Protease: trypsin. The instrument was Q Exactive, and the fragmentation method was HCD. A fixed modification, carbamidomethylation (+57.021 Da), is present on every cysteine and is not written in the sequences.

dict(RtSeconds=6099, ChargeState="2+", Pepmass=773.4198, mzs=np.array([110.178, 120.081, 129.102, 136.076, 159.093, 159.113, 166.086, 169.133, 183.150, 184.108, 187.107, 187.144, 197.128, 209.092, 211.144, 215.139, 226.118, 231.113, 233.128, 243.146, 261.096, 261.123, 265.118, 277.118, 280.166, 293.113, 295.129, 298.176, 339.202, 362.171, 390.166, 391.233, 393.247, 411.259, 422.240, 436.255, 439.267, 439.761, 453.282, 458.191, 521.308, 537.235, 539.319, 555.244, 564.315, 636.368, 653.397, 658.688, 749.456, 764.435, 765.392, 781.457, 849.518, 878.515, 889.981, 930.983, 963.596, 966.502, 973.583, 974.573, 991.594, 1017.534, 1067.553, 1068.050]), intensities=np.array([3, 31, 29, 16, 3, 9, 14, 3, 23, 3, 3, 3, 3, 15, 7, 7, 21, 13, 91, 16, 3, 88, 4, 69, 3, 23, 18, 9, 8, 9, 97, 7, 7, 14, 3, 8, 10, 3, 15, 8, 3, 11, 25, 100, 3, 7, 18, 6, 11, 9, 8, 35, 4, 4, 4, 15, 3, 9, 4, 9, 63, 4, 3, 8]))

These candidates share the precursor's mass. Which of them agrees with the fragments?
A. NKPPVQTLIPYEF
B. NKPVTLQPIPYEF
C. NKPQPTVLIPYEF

Candidate B: NKPVTLQPIPYEF.

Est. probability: 0.99
Peak assignments: imm(F) = 120.081, imm(Y) = 136.076, y1 = 166.086, internal-PV-CO = 169.133, internal-PI-CO = 183.150, internal-TL-CO = 187.144, internal-PV = 197.128, internal-PI = 211.144, internal-TL = 215.139, b2-NH3 = 226.118, internal-PY-CO = 233.128, b2 = 243.146, internal-PY = 261.123, internal-YE-CO = 265.118, y2-H2O = 277.118, internal-PVT-H2O = 280.166, internal-YE = 293.113, y2 = 295.129, internal-PVT = 298.176, internal-LQP = 339.202, internal-PYE = 390.166, b7++ = 391.233, internal-PVTL = 411.259, b4-NH3 = 422.240, internal-QPIP = 436.255, b4 = 439.267, b8++ = 439.761, y3 = 458.191, y4-H2O = 537.235, internal-PVTLQ = 539.319, y4 = 555.244, b6-NH3 = 636.368, b6 = 653.397, b7-NH3 = 764.435, y6 = 765.392, b7 = 781.457, b8 = 878.515, a9 = 963.596, b9-H2O = 973.583, b9-NH3 = 974.573, b9 = 991.594